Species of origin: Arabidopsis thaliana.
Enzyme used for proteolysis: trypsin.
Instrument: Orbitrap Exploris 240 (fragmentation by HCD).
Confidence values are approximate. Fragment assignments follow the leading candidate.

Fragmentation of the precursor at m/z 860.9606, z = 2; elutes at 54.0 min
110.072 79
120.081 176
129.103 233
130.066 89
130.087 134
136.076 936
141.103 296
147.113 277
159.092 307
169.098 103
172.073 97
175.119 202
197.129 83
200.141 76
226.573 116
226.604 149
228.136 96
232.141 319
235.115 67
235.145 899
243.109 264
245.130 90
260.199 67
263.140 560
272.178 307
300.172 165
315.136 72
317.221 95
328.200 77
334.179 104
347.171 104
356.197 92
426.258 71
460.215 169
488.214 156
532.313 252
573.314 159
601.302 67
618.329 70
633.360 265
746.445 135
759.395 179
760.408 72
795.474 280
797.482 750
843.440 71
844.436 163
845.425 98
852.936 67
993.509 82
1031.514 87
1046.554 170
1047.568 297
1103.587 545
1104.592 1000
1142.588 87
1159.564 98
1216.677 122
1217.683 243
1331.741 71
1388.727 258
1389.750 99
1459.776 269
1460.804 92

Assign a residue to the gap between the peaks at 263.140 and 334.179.
Delta = 71.039; match: alanine (A) (residue mass 71.037).

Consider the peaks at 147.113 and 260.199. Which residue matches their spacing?
The spacing of 113.086 matches leucine or isoleucine (L/I), whose residue mass is 113.084.

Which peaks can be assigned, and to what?
| m/z | ion |
|---|---|
| 147.113 | y(1)+ +K |
| 260.199 | y(2)+ +L |
| 317.221 | y(3)+ +G |
| 532.313 | y(5)+ +SQ |
| 633.360 | y(6)+ +T |
| 746.445 | y(7)+ +L |
| 1103.587 | y(10)+ +GWN |
| 1216.677 | y(11)+ +L |
| 263.140 | b(2)+ +VY |
| 334.179 | b(3)+ +A |
| 618.329 | b(6)+ +GNL |
| 129.103 | y(1)-H2O+ |
| 130.087 | y(1)-NH3+ |
| 245.130 | b(2)-H2O+ |
| 488.214 | b(5)-NH3+ |
| 601.302 | b(6)-NH3+ |
| 235.145 | a(2)+ |
| 172.073 | internal GN |
| 200.141 | internal NL-CO |
| 228.136 | internal NL |
| 243.109 | internal AGN |
| 356.197 | internal AGNL |
| 136.076 | imm Y |
| 159.092 | imm W |

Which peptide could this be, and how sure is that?
VYAGNLGWNLTSQGLK 0.99

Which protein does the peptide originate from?
RNA-binding protein CP33, chloroplastic (CP33, Q39061), residues 221 to 236; the same sequence is also encoded elsewhere (other genes: 2).

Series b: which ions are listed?
b2, b3 and b6.

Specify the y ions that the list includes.
y1, y2, y3, y5, y6, y7, y10 and y11.

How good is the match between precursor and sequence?
Theoretical m/z = 860.9545, thus error = +7.1 ppm.